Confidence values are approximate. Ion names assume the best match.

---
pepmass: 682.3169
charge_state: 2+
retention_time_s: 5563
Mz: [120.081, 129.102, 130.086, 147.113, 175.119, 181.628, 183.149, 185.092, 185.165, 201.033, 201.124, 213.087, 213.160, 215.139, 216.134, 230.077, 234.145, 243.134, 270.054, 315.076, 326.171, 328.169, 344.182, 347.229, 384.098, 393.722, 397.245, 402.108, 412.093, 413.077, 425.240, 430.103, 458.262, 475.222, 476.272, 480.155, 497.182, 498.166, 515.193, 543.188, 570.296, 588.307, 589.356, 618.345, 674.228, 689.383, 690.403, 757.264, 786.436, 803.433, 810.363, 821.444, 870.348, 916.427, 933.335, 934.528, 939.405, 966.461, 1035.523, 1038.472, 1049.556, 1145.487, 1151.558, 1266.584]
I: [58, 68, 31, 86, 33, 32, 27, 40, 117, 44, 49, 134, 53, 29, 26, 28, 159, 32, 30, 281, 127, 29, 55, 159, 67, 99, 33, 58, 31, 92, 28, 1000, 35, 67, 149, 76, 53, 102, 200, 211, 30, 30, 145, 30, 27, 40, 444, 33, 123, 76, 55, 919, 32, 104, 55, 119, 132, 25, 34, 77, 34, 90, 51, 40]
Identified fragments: {"y1+": 147.113, "y2+": 234.145, "y3+": 347.229, "y4+": 476.272, "y5+": 589.356, "y6+": 690.403, "y7+": 821.444, "y8+": 934.528, "y9+": 1049.556, "b2+": 201.033, "b3+": 315.076, "b4+": 430.103, "b5+": 543.188, "b6+": 674.228, "y1-H2O+": 129.102, "y1-NH3+": 130.086, "y2-H2O+": 216.134, "y4-H2O+": 458.262, "y7-H2O+": 803.433, "b4-H2O+": 412.093, "b4-NH3+": 413.077, "b7-H2O+": 757.264, "b8-H2O+": 870.348, "a4+": 402.108, "a5+": 515.193, "internal-LS": 201.124, "internal-TL": 215.139, "internal-ND": 230.077, "internal-LE": 243.134, "internal-TLE-H2O": 326.171, "internal-TLE": 344.182, "internal-MTLE": 475.222}
Best hit: C[Pyro-carbamidomethyl]GNDIMTLELSK (likely, 75%); something unlisted (unlikely, 25%)
Measured neutral mass: 1362.619 Da

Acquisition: This sample is of Cricetulus griseus origin. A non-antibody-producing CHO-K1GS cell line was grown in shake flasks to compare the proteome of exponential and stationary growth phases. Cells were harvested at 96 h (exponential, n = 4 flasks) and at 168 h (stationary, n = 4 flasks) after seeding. Protein digestion was performed with trypsin. Fragmentation by HCD; spectra measured on Orbitrap Eclipse.